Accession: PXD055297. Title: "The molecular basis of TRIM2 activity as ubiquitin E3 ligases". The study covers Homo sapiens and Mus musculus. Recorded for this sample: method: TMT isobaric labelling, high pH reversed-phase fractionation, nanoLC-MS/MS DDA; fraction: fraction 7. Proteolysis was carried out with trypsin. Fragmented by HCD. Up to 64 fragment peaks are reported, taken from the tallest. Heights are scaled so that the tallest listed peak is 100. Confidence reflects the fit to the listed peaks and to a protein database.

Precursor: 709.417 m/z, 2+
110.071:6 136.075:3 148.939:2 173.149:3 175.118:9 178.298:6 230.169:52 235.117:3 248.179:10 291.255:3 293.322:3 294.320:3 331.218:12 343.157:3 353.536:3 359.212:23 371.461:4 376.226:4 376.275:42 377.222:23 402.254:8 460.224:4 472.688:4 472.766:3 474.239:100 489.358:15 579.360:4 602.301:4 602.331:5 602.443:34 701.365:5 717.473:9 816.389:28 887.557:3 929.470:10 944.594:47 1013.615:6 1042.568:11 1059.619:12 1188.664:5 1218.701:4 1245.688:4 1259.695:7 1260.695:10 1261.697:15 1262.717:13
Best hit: (+229.16)-EN(+0.98)GAVDIIK(+229.16) - secure
Modifications: a TMT 6/10/11-plex tag on the N-terminus, deamidation on N2 and a TMT 6/10/11-plex tag on K9
Formula: C57[13C]8H110N12[15N]2O20
Theoretical neutral mass: 1416.8230 Da
Cleavages seen: 7 of 8
From protein: LINE-1 type transposase domain-containing protein 1 (L1td1, Q587J6)
Position in protein: 633-641
Precursor neutral mass: 1416.819 Da
Fragment annotation: 230.169 cleaved tag; 331.218 a1; 359.212 b1; 376.275 y1; 474.239 b2; 489.358 y2; 602.301 b4; 602.443 y3; 701.365 b5; 717.473 y4; 816.389 b6; 929.470 b7; 944.594 y7; 1042.568 b8; 1059.619 y8